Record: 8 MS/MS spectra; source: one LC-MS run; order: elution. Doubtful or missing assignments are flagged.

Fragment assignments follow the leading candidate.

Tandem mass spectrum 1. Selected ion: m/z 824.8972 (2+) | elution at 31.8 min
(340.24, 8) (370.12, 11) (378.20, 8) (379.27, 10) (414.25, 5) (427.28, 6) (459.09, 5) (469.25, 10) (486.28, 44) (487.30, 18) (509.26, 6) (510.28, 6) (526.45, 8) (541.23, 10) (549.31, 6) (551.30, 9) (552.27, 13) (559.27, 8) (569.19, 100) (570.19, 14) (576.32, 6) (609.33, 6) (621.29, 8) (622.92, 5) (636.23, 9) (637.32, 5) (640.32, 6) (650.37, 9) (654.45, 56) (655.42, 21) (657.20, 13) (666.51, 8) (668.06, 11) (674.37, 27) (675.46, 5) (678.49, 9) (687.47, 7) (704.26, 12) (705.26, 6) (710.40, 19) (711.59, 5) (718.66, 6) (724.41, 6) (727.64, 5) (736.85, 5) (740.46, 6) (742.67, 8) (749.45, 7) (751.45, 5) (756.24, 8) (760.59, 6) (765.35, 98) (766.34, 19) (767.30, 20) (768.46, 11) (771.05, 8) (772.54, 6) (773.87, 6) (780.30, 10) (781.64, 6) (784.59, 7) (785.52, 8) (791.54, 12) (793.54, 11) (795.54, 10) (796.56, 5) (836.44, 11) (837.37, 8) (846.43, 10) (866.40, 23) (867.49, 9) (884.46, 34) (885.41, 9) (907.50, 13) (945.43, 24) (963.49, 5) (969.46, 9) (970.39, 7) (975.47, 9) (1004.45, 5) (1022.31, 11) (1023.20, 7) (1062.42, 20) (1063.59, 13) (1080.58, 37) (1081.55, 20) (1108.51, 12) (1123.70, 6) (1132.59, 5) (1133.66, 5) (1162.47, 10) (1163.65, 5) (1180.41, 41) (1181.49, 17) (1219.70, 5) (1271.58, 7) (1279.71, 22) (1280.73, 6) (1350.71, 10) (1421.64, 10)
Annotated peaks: 569.19 (y5+) | 765.35 (y7+ +PV) | 836.44 (y8+ +A) | 907.50 (y9+ +A) | 1180.41 (y12+ +GTS(fo)) | 1279.71 (y13+ +V) | 640.32 (y13++) | 1350.71 (y14+ +A) | 1421.64 (y15+ +A) | 370.12 (b4+) | 469.25 (b5+ +V) | 526.45 (b6+ +G) | 884.46 (b10+) | 1080.58 (b12+ +PV) | 1004.45 (y10-H2O+) | 1162.47 (y12-H2O+) | 509.26 (b6-NH3+) | 609.33 (b7-H2O+) | 724.41 (b8-H2O+) | 866.40 (b10-H2O+) | 963.49 (b11-H2O+) | 570.19 (y5+ isotope) | 766.34 (y7+ isotope) | 867.49 (b10-H2O+ isotope) | 885.41 (b10+ isotope) | 1081.55 (b12+ isotope) | 1163.65 (y12-H2O+ isotope) | 1181.49 (y12+ isotope) | 1280.73 (y13+ isotope)
Peptide call: VQAAVGTS(fo)AAPVPSDNH (prob. 80%); VQAAVGT(fo)SAAPVPSDNH (prob. 10%)
The doubt is over which residue is modified.

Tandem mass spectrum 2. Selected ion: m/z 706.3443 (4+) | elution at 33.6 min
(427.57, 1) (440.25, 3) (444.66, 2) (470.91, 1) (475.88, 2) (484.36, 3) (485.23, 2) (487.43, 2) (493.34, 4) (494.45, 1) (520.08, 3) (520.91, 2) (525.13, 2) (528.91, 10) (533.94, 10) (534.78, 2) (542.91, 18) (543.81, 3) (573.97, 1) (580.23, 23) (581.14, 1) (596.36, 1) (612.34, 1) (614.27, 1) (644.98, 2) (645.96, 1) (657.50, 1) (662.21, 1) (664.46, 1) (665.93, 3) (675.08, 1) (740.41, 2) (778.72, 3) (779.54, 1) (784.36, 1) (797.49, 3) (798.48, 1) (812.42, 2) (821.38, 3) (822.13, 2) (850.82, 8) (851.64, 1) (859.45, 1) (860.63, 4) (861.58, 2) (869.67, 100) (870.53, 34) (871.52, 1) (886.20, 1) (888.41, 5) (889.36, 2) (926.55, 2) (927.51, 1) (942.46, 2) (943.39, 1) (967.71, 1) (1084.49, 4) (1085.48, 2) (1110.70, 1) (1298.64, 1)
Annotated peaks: 440.25 (y4+) | 528.91 (y14+++) | 821.38 (y15++ +G) | 869.67 (y16++ +P) | 580.23 (y16+++) | 850.82 (y23+++) | 888.41 (b8+) | 493.34 (b9++ +P) | 1084.49 (b10+ +V) | 542.91 (b10++) | 533.94 (b10-H2O++) | 889.36 (b8+ isotope) | 1085.48 (b10+ isotope)
Peptide call: SGQSEDRQPVPGQQ(deam)MTLKIEGDHGAR (prob. 30%); SGQSEDRQPVPGQQMTLKIEGDHGAR with an M+1 precursor (prob. 30%); SGQSEDRQPVPGQ(deam)QMTLKIEGDHGAR (prob. 30%)

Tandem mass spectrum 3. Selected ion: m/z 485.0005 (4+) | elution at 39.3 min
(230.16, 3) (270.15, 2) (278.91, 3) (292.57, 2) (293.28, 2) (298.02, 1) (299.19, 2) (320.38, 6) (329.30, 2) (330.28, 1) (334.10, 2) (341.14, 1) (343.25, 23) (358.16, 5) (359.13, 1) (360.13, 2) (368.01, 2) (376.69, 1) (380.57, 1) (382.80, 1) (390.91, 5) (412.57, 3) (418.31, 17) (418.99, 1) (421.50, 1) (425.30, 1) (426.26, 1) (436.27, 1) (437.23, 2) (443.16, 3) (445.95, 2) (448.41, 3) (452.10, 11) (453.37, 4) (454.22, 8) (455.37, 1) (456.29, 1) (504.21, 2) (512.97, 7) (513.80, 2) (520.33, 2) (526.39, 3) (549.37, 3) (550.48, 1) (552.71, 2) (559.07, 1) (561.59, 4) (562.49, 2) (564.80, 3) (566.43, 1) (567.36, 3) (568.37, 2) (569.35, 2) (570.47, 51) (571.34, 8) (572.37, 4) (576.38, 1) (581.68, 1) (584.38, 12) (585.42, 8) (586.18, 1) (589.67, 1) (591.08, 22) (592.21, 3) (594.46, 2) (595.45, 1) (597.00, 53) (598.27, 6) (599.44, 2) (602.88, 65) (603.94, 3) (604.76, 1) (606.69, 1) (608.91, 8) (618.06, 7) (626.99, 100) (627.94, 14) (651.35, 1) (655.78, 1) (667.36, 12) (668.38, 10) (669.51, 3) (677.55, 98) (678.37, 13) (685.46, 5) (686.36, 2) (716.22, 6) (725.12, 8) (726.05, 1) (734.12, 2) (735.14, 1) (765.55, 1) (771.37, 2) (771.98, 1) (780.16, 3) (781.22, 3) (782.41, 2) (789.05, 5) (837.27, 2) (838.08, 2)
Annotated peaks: 512.97 (y8++) | 570.47 (y9++ +D) | 626.99 (y10++ +L) | 418.31 (y10+++) | 677.55 (y11++ +T) | 452.10 (y11+++) | 734.12 (y12++ +L) | 343.25 (b3+ +IN(deam)N) | 584.38 (b5+ +QL) | 685.46 (b6+ +T) | 725.12 (y12-H2O++) | 454.22 (b4-NH3+) | 667.36 (b6-H2O+) | 455.37 (b4-NH3+ isotope) | 686.36 (b6+ isotope)
Peptide call: IN(deam)NQLTLDSNTKYFHK (prob. 55%); INN(deam)QLTLDSNTKYFHK (prob. 35%); INNQ(deam)LTLDSNTKYFHK (prob. 10%)
The doubt is over which residue is modified.

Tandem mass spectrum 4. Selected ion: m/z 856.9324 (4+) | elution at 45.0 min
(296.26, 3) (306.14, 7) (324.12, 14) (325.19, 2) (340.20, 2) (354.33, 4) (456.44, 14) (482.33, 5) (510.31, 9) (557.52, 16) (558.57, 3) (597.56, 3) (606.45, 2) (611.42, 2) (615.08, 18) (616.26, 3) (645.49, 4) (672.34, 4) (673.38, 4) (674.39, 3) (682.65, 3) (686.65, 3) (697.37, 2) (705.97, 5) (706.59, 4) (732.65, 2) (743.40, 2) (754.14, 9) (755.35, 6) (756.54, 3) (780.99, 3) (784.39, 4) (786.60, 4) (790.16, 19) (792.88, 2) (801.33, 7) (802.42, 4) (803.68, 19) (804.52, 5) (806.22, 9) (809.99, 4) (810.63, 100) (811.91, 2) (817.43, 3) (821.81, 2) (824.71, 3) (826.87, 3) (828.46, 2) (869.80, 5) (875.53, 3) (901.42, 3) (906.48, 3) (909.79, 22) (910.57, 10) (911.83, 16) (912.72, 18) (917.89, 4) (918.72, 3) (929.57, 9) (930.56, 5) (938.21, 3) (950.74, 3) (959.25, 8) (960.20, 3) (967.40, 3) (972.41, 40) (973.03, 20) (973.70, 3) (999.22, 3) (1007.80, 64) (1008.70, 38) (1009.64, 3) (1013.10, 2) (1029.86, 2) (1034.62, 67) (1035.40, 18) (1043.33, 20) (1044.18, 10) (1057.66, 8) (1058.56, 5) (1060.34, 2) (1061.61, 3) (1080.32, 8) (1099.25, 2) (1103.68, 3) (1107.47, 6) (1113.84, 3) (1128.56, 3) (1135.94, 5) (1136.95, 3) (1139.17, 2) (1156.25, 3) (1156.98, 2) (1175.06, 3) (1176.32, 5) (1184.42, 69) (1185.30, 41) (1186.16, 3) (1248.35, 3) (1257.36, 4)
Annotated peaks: 911.83 (y8+) | 557.52 (y10++ +SD) | 615.08 (y11++ +D) | 754.14 (y13++ +YD) | 803.68 (y14++ +V) | 909.79 (y16++ +LV) | 959.25 (y17++ +V) | 1007.80 (y18++ +P) | 1043.33 (y19++ +A) | 1184.42 (y22++ +PGQ(deam)) | 790.16 (y22+++) | 1080.32 (y28+++) | 324.12 (b3+ +SVH) | 510.31 (b4+ +W) | 801.33 (b6+ +YQ) | 929.57 (b7+ +Q) | 1057.66 (b8+ +K) | 296.26 (a3+) | 456.44 (y8++ or b7-H2O++) | 802.42 (b6+ isotope) | 930.56 (b7+ isotope) | 1058.56 (b8+ isotope)
Peptide call: SVHWYQQKPGQ(deam)APVLVVYDDSDRPSGIPER (prob. 50%); SVHWYQQKPGQAPVLVVYDDSDRPSGIPER with an M+1 precursor (prob. 10%); SVHWYQQ(deam)KPGQAPVLVVYDDSDRPSGIPER (prob. 10%); SVHWYQ(deam)QKPGQAPVLVVYDDSDRPSGIPER (prob. 10%)

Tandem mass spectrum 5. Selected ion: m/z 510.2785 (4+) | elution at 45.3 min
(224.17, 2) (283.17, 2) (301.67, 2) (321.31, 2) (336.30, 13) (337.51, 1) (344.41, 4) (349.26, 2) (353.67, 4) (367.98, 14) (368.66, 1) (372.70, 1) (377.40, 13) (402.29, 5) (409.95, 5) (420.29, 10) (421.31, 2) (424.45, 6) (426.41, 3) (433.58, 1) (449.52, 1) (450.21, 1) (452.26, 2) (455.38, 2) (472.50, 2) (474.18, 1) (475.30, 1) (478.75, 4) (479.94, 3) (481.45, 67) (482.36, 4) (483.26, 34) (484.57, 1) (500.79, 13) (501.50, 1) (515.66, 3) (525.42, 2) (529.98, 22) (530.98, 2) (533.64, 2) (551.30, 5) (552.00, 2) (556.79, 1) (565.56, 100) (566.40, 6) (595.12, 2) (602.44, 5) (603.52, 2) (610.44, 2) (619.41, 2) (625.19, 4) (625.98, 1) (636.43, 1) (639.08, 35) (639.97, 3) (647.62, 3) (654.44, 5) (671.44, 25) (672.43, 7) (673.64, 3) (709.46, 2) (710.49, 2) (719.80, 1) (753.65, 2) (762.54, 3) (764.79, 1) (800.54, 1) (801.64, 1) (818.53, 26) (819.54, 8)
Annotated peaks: none made
Peptide call: none found

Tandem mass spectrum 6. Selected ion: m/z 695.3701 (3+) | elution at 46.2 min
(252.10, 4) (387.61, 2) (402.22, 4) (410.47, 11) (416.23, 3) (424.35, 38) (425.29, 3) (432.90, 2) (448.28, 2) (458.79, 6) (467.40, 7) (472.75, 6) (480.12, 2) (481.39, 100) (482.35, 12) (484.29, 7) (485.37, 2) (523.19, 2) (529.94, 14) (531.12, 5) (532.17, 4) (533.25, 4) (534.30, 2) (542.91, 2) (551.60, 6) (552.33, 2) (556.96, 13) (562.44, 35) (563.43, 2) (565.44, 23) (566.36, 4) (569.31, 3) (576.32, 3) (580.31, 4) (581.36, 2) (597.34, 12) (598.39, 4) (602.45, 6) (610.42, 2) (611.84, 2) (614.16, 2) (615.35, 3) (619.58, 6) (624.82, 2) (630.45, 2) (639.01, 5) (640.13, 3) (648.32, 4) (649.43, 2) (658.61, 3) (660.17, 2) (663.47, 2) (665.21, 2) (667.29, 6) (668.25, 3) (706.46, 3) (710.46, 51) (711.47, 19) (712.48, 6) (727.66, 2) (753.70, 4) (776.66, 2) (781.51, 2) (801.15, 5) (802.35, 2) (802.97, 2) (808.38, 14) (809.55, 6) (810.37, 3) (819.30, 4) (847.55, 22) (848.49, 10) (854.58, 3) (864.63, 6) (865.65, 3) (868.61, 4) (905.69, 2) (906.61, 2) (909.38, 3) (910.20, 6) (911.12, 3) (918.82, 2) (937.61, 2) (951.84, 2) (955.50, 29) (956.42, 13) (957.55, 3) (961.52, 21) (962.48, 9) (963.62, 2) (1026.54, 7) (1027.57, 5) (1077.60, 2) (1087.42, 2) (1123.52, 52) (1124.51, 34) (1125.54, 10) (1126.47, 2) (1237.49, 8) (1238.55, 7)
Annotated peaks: 648.32 (y6+) | 808.38 (y7+ +C(cam)) | 955.50 (y8+ +F) | 1026.54 (y9+ +A) | 1123.52 (y10+ +P) | 562.44 (y10++) | 1237.49 (y11+ +N) | 484.29 (b4+) | 597.34 (b5+ +L) | 710.46 (b6+ +L) | 847.55 (b7+ +H) | 424.35 (b7++) | 961.52 (b8+ +N) | 481.39 (b8++) | 529.94 (b9++ +P) | 565.44 (b10++ +A) | 402.22 (y4-H2O+) | 580.31 (b5-NH3+) | 485.37 (b4+ isotope) | 598.39 (b5+ isotope) | 649.43 (y6+ isotope) | 711.47 (b6+ isotope) | 809.55 (y7+ isotope) | 848.49 (b7+ isotope) | 956.42 (y8+ isotope) | 962.48 (b8+ isotope) | 1027.57 (y9+ isotope) | 1124.51 (y10+ isotope) | 1238.55 (y11+ isotope)
Peptide call: VRVELLHNPAFC(cam)S(fo)LATTK (prob. 75%); VRVELLHNPAFC(cam)SLAT(fo)TK (prob. 10%)
The doubt is over which residue is modified.

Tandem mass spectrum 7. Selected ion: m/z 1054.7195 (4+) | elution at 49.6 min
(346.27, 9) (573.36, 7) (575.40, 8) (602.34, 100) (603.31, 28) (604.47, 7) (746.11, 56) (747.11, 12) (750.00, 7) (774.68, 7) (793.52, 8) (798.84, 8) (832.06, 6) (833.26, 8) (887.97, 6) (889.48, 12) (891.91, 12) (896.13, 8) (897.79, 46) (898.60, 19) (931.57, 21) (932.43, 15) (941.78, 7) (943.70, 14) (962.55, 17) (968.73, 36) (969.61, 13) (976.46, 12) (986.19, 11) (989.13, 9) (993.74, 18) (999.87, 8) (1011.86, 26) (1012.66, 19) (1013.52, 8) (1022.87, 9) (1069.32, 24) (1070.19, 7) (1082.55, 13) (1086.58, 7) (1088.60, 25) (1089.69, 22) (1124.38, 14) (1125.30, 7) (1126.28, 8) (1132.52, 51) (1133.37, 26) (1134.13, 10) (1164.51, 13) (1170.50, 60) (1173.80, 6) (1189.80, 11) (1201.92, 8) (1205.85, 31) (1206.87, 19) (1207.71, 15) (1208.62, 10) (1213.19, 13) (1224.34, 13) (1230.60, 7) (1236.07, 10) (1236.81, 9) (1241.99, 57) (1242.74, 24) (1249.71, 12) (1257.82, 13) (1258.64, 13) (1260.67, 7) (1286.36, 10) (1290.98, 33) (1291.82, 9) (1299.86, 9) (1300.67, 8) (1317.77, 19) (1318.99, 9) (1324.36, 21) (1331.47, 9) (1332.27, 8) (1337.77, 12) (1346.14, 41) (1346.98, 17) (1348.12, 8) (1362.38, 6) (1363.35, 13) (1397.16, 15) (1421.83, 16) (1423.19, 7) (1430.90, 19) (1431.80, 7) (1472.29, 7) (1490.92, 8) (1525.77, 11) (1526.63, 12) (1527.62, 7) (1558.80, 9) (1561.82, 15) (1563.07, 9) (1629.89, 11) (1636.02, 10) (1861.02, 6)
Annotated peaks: 602.34 (y5+) | 1490.92 (y14+) | 746.11 (y14++) | 832.06 (y16++ +GD) | 1011.86 (y19++ +AC(cam)Q(deam)) | 1069.32 (y20++ +D) | 798.84 (y22+++ +KQ) | 1346.14 (y25++ +PSL) | 897.79 (y25+++) | 943.70 (y26+++ +H) | 962.55 (y27+++ +G) | 1558.80 (y29++ +C(cam)A) | 1132.52 (y31+++ +MF) | 1170.50 (y32+++ +N) | 1241.99 (y34+++ +SQ) | 1290.98 (y35+++ +F) | 1362.38 (y37+++ +DV) | 346.27 (b3+ +MDV) | 1260.67 (b10+) | 1331.47 (b11+ +A) | 1525.77 (b13+ +GH) | 1205.85 (b33+++) | 1088.60 (b19-H2O++ or y30+++) | 1213.19 (b21++ or y33+++) | 603.31 (y5+ isotope) | 1526.63 (b13+ isotope)
Peptide call: MDVFSQNMFC(cam)AGHPSLKQDAC(cam)Q(deam)GDSGGVFAVRDPNTDR (prob. 60%); MDVFSQNMFC(cam)AGHPSLKQDAC(cam)QGDSGGVFAVRDPN(deam)TDR (prob. 25%)
The doubt is over which residue is modified.

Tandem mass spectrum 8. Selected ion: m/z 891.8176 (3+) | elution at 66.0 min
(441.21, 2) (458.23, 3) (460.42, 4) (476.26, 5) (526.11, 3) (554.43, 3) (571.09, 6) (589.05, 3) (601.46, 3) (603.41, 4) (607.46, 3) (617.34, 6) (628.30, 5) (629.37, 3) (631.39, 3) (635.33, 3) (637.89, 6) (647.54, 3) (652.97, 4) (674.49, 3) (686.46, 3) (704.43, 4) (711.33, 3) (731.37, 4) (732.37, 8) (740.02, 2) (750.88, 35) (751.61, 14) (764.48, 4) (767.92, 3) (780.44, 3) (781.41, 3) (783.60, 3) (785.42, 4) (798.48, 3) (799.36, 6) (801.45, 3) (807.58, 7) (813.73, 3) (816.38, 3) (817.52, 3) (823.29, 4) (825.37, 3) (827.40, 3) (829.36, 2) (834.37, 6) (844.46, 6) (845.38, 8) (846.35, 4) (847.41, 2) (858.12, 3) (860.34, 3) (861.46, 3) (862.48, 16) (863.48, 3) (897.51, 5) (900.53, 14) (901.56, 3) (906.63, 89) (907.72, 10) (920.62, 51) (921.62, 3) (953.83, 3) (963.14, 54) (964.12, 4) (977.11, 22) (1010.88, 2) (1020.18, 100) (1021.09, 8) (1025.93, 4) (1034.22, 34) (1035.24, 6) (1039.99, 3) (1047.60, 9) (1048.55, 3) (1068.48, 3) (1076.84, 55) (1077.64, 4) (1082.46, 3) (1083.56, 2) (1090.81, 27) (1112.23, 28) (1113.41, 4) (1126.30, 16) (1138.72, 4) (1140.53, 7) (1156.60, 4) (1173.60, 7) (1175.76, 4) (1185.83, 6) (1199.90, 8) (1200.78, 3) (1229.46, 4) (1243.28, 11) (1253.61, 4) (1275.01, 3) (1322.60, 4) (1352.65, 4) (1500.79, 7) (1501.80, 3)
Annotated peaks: 460.42 (y4+) | 674.49 (y6+ +VD) | 900.53 (y8+ +PE) | 1047.60 (y9+ +F) | 1175.76 (y10+ +K) | 1500.79 (y13+ +PEV) | 750.88 (y13++) | 807.58 (y14++ +L) | 906.63 (y16++ +PT) | 963.14 (y17++ +L) | 1020.18 (y18++ +N) | 1076.84 (y19++ +L) | 1112.23 (y20++ +A) | 1185.83 (y21++ +F) | 1243.28 (y22++ +S(fo)) | 635.33 (b6+) | 862.48 (b8+ +NL) | 1173.60 (b11+ +PTL) | 617.34 (b6-H2O+) | 731.37 (b7-H2O+) | 732.37 (b7-NH3+) | 844.46 (b8-H2O+) | 845.38 (b8-NH3+) | 846.35 (b8-NH3+ isotope) | 863.48 (b8+ isotope) | 901.56 (y8+ isotope) | 1048.55 (y9+ isotope) | 1501.80 (y13+ isotope)
Peptide call: TSS(fo)FALNLPTLPEVKFPEVDVLTK (prob. 50%); TS(fo)SFALNLPTLPEVKFPEVDVLTK (prob. 25%); T(fo)SSFALNLPTLPEVKFPEVDVLTK (prob. 10%)
The doubt is over which residue is modified.

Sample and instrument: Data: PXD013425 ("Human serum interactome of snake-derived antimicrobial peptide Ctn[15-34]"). Source species: Homo sapiens. The peptides result from digestion with trypsin. Mass spectrometer LTQ Orbitrap Velos, fragmentation CID. Fragment m/z values are accurate only to about 0.5.